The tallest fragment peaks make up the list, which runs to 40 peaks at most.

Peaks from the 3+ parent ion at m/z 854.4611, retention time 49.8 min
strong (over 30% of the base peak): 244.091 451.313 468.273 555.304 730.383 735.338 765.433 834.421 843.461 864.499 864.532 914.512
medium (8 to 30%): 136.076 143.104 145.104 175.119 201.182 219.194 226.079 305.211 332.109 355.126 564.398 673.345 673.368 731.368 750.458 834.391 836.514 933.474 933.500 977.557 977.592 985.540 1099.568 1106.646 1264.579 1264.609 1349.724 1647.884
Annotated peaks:
| m/z | ion |
|---|---|
| 175.119 | y1 +R |
| 673.368 | y7 |
| 730.383 | y8 +G |
| 843.461 | y9 +L |
| 914.512 | y10 +A |
| 985.540 | y11 +A |
| 1099.568 | y12 +N |
| 468.273 | b1 +[+304.2054]-Y |
| 555.304 | b2 +S |
| 765.433 | b4 +PL |
| 864.499 | b5 +V |
| 977.592 | b6 +L |
| 1106.646 | b7 +E |
| 1349.724 | b9 +NE |
| 1647.884 | b12 +LNA |
| 836.514 | a5 |
| 226.079 | internal EN-H2O |
| 244.091 | internal EN |
| 136.076 | immonium Y |
| 305.211 | tag ion |
Likeliest peptide: [+304.2054]-YSPLVLENELNAALGPSGASVR
How sure: 0.99
Competing matches: nothing close
PTMs: an iTRAQ 8-plex tag on the N-terminus; Chemical formula: C106[13C]7H185N30[15N]O36; Calculated monoisotopic mass: 2560.3804 Da; Mass error: -7.4 ppm; Matched intensity: 60%; Backbone bonds with an ion: 14 of 21; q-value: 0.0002; Protein match: Vitellogenin domain-containing protein (APOB, A0ABI7X5H2); Residues: 1657-1678; Observed mass: 2560.361 Da; Order not fixed by the main ion series: P3-L4, N8-E9, P16-V21

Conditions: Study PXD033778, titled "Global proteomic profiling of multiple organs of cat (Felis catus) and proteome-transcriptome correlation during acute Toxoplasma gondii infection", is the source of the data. Source species: Felis catus. Sample conditions: time: 7 days post-infection. Enzyme used for proteolysis: trypsin. The instrument in this experiment was TripleTOF 5600.